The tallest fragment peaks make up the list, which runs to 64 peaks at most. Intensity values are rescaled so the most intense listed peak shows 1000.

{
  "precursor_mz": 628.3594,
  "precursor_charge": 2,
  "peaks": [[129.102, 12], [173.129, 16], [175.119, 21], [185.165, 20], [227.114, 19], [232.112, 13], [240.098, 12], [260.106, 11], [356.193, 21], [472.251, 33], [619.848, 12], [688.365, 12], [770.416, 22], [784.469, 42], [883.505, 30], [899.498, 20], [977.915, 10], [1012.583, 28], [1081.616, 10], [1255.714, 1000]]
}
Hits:
1. SRIDLNALPTR, probability 99%
Monoisotopic mass: 1254.7044 Da
Precursor mass error: -0.1 ppm
Share of listed intensity explained: 92%
Bond coverage: 6 of 10
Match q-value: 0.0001
Order not shown by the fragments: S1-R2, L5-A7, P9-T10
Assigned peaks: 175.119 y1; 784.469 y7; 899.498 y8; 1012.583 y9; 472.251 b4; 770.416 b7; 883.505 b8; 1081.616 b10; 356.193 y3-17; 227.114 b2-17; 619.848 prec-17(2+); 1255.714 prec

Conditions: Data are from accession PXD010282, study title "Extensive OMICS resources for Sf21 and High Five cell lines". The study's record names Spodoptera frugiperda and Trichoplusia ni. Sample details: strain: High Five; material: cells; extract: tryptic peptides, high pH reversed-phase prefractionated; method: MaxQuant Andromeda peak list, HCD FTMS. The proteins underwent trypsin digestion. The peak lists were processed by MaxQuant, which moves fragments of known charge to their 1+ m/z.